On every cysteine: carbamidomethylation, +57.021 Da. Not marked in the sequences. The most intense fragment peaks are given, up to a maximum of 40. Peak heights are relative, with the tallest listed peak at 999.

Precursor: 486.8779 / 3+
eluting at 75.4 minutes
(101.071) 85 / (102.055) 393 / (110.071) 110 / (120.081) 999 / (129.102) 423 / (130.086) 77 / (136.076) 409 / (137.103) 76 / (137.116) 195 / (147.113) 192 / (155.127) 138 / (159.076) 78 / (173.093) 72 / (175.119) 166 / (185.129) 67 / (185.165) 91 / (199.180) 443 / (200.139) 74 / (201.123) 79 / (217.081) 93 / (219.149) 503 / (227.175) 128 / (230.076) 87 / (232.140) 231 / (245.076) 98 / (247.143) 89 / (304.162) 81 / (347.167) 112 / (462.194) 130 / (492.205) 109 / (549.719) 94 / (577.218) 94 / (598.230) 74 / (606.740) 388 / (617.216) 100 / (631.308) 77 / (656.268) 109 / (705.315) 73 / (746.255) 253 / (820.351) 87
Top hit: FVNDYDKDN[+0.9840]DGR (confidence 99%)
Modified residues: deamidation on N9
Calculated monoisotopic mass: 1457.6059 Da
Error: +4.1 ppm
Cleavages seen: 10 of 11
Species: Homo sapiens
Stretches of unproven order: Y5-D6
Peak identities:
| m/z | ion |
|---|---|
| 120.081 | imm(F) |
| 136.076 | imm(Y) |
| 175.119 | y(1) |
| 219.149 | a(2) |
| 230.076 | int(ND) |
| 232.140 | y(2) |
| 247.143 | b(2) |
| 347.167 | y(3) |
| 462.194 | y(4) |
| 492.205 | y(8)++ |
| 549.719 | y(9)++ |
| 577.218 | y(5) |
| 598.230 | y(10)-NH3++ |
| 606.740 | y(10)++ |
| 656.268 | y(11)++ |
| 705.315 | y(6) |

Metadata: In terms of species, the sample is from Homo sapiens. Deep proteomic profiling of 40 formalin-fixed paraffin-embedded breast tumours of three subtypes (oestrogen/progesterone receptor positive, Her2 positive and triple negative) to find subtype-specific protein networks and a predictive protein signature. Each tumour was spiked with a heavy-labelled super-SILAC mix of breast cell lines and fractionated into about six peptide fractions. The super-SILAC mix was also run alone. Conditions of this sample: material: breast tumour tissue (FFPE) spiked with super-SILAC mix. Enzymatic digestion was performed using trypsin. Fragmentation was carried out by HCD.